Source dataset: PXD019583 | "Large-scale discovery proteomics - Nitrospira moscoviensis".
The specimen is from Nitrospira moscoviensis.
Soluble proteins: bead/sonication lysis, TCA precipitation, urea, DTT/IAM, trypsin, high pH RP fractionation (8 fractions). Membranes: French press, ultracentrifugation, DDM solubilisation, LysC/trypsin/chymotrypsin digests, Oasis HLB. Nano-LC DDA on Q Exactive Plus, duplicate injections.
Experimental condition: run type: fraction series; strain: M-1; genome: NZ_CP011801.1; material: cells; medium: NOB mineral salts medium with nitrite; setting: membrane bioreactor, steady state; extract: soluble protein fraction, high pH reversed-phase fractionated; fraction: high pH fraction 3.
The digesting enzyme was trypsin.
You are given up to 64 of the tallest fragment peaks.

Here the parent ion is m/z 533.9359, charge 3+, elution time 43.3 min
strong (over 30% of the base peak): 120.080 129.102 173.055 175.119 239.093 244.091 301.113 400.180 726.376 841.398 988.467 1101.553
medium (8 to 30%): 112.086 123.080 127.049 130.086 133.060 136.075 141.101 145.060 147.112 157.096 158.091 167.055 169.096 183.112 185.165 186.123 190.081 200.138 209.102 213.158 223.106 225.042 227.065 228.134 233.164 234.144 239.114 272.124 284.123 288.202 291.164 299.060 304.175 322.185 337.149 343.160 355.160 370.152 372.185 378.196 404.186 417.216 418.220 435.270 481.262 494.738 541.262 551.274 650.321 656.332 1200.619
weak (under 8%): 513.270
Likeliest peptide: VGDQVLFDK(cam)YSGSK
Estimated confidence: 0.90
Next best: none close
PTMs: carbamidomethylation on K9; Chemical formula: C71H110N18O24; Calculated monoisotopic mass: 1598.7940 Da; Matched intensity: 66%; Bond coverage: 12 of 13; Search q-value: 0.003
Fragment matches: imm(F) 120.080, SG-H2O internal 127.049, a2 129.102, y1-NH3 130.086, imm(Y) 136.075, SG internal 145.060, y1 147.112, b2 157.096, GD internal 173.055, VL-CO internal 185.165, QV-CO internal 200.138, VL internal 213.158, QV internal 228.134, y2 234.144, DQ internal 244.091, b3 272.124, y3 291.164, GDQ internal 301.113, DQV internal 343.160, a4 372.185, y4 378.196, b4 400.180, y8++ 494.738, y5 541.262, y9++ 551.274, y11-NH3++ 656.332, y6 726.376, y7 841.398, y8 988.467, y9 1101.553, y10 1200.619